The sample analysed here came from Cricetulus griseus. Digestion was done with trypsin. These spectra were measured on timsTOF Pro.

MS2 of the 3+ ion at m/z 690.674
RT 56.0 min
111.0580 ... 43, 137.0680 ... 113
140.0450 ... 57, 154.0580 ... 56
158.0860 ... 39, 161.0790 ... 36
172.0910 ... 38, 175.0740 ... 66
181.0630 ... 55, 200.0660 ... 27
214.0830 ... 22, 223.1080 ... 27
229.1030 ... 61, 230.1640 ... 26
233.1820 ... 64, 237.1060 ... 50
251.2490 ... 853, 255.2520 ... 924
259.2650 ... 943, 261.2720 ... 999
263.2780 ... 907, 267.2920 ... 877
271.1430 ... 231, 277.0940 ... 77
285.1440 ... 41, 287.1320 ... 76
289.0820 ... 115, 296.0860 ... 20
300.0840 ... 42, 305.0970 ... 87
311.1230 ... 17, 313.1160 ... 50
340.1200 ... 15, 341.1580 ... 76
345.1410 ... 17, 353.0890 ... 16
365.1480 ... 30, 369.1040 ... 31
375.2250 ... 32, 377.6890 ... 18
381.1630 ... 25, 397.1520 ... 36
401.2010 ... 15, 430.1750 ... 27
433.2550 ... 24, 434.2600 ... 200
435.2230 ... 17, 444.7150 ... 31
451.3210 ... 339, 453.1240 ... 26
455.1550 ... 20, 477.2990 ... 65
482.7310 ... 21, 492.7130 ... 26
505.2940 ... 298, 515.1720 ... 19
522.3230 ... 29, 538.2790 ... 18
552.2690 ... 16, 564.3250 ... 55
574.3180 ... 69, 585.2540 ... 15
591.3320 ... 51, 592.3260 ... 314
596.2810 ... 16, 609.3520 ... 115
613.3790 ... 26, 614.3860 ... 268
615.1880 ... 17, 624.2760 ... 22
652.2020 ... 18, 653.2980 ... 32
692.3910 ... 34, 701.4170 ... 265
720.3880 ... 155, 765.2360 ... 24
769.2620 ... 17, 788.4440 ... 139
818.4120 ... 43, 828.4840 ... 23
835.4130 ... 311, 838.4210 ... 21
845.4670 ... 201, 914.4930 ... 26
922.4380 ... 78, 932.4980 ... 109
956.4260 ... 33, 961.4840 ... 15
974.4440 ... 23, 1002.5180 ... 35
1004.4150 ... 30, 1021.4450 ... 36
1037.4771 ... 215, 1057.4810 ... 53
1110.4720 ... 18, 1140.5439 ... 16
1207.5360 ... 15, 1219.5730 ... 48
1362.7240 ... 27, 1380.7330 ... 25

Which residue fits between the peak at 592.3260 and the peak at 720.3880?
A gap of 128.0620 fits glutamine (Q), residue mass 128.0586.

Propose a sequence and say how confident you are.
[+304.2071]-EASQDSDTSGSSYK[+304.2071] (prob. 0.99)

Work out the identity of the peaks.
434.26 b1, 451.32 y1, 477.30 a2, 505.29 b2, 564.33 a3, 574.32 b3-H2O, 592.33 b3, 614.39 y2, 692.39 a4, 701.42 y3, 720.39 b4, 788.44 y4, 835.41 b5, 845.47 y5, 914.49 y6-H2O, 922.44 b6, 932.50 y6, 1037.48 b7, 1207.54 b9-H2O

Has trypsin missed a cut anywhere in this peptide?
There are none.

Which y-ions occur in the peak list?
y1, y2, y3, y4, y5 and y6.

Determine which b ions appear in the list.
b1, b2, b3, b4, b5, b6 and b7.